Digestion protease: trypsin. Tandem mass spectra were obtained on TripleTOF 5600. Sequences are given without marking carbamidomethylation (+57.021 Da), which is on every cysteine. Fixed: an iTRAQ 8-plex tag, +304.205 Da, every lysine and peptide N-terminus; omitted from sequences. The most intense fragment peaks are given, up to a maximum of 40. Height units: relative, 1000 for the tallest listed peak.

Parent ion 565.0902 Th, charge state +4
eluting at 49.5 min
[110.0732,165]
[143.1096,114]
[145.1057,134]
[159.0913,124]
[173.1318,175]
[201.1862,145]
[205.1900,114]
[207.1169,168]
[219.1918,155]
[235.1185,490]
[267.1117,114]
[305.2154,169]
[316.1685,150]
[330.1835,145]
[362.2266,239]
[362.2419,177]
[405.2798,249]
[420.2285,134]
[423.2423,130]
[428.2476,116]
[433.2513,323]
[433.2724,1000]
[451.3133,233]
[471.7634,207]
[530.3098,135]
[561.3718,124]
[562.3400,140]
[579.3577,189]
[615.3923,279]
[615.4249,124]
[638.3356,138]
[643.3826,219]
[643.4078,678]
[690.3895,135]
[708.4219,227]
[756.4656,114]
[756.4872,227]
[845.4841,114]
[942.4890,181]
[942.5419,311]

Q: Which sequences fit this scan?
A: GAPLIVFSLLPHEQK
Match confidence: 0.99

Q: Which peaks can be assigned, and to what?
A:
ion	m/z
y1	451.3133
y3	708.4219
y4	845.4841
y4(2+)	423.2423
y5	942.5419
y5(2+)	471.7634
b2	433.2724
b4	643.4078
b5	756.4872
y2-NH3	562.3400
a2	405.2798
internal PH	235.1185
H immonium	110.0732

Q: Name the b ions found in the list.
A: b2, b4 and b5.